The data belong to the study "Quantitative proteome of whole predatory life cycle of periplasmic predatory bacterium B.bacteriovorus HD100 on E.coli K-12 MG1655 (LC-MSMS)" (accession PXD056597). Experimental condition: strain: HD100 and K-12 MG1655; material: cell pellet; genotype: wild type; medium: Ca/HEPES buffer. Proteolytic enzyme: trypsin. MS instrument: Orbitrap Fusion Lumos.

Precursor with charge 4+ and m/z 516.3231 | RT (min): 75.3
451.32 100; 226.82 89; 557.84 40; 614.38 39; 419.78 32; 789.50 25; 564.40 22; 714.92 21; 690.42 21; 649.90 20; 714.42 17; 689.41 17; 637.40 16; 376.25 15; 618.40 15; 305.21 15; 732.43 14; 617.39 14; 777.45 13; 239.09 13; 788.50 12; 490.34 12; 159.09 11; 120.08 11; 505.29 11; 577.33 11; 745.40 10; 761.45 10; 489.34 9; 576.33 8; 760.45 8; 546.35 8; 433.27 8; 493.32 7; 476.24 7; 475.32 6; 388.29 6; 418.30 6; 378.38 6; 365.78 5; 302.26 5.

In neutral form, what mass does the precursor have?
Computed: 2061.263 Da. Method: (m/z − 1.00728) × 4.

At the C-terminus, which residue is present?
Lysine (K)

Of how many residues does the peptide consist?
Number of residues: 10.

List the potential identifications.
#1 (tmtpro)-TK(tmtpro)FELAEALK(tmtpro), probability 99%

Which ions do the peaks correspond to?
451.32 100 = y1; 226.82 89 = ?; 557.84 40 = b4(2+); 614.38 39 = b5(2+); 419.78 32 = b2(2+); 789.50 25 = ?; 564.40 22 = y2; 714.92 21 = b7(2+)+i; 690.42 21 = ?; 649.90 20 = b6(2+); 714.42 17 = b7(2+); 689.41 17 = ?; 637.40 16 = ?; 376.25 15 = ?; 618.40 15 = ?; 305.21 15 = intact tag; 732.43 14 = ?; 617.39 14 = ?; 777.45 13 = ?; 239.09 13 = ?; 788.50 12 = ?; 490.34 12 = ?; 159.09 11 = ?; 120.08 11 = immonium F; 505.29 11 = ?; 577.33 11 = ?; 745.40 10 = ?; 761.45 10 = ?; 489.34 9 = ?; 576.33 8 = ?; 760.45 8 = ?; 546.35 8 = ?; 433.27 8 = ?; 493.32 7 = b3(2+); 476.24 7 = ?; 475.32 6 = ?; 388.29 6 = ?; 418.30 6 = ?; 378.38 6 = ?; 365.78 5 = ?; 302.26 5 = ?.